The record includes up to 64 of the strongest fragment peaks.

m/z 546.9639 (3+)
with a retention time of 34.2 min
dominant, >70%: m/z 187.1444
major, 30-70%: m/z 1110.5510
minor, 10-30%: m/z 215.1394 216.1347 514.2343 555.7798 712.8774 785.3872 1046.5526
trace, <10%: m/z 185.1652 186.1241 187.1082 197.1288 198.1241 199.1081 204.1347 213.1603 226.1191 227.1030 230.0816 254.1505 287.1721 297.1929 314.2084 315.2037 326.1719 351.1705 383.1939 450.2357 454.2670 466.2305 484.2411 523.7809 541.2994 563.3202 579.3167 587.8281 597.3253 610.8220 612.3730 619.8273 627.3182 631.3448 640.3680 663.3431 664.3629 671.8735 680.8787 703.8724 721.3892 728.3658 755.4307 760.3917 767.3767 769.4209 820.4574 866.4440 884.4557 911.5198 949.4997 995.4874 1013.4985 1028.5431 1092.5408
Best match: TLVSKPEVGTIYM[+15.9949]GK [99%]
Mods: oxidation on M13 | Monoisotopic mass: 1637.8698 Da | Precursor mass error: +0.0 ppm | Intensity explained: 96% | Bond coverage: 13 of 14 | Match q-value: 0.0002 | Order not fixed by the main ion series: G14-K15
Assignments: 187.1444 = a2 | 1110.5510 = y10 | 1046.5526 = y10-CH4SO | 215.1394 = b2 | 216.1347 = internal SK | 785.3872 = y7 | 514.2343 = y4 | 555.7798 = y10^2+ | 712.8774 = y13^2+ | 884.4557 = y8 | 227.1030 = internal PE | 619.8273 = y11^2+ | 721.3892 = y7-CH4SO | 1092.5408 = y10-H2O | 351.1705 = y3 | 450.2357 = y4-CH4SO | 326.1719 = internal PEV | 663.3431 = y12^2+ | 627.3182 = y5 | 204.1347 = y2 | 198.1241 = internal SK-H2O | 1013.4985 = y9 | 680.8787 = y13-CH4SO^2+ | 820.4574 = y8-CH4SO | 587.8281 = y11-CH4SO^2+ | 199.1081 = internal PE-CO | 728.3658 = y6 | 523.7809 = y10-CH4SO^2+ | 287.1721 = y3-CH4SO | 315.2037 = internal VSK | 185.1652 = internal LV-CO | 703.8724 = y13-H2O^2+ | 563.3202 = y5-CH4SO | 610.8220 = y11-H2O^2+ | 664.3629 = y6-CH4SO | 949.4997 = y9-CH4SO | 767.3767 = y7-H2O | 297.1929 = internal VSK-H2O | 597.3253 = internal PEVGTI | 187.1082 = y2-NH3 | 911.5198 = b9 | 866.4440 = y8-H2O | 995.4874 = y9-H2O | 197.1288 = b2-H2O | 454.2670 = internal KPEV | 484.2411 = internal PEVGT | 383.1939 = internal PEVG | 769.4209 = y14^2+ | 186.1241 = y2-H2O | 314.2084 = b3 | 213.1603 = internal LV | 755.4307 = b7 | 631.3448 = y12-CH4SO^2+

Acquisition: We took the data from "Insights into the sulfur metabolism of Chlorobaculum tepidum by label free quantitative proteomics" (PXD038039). The biological material was derived from Chlorobaculum tepidum TLS. enzyme=trypsin. Tandem mass spectra were obtained by HCD.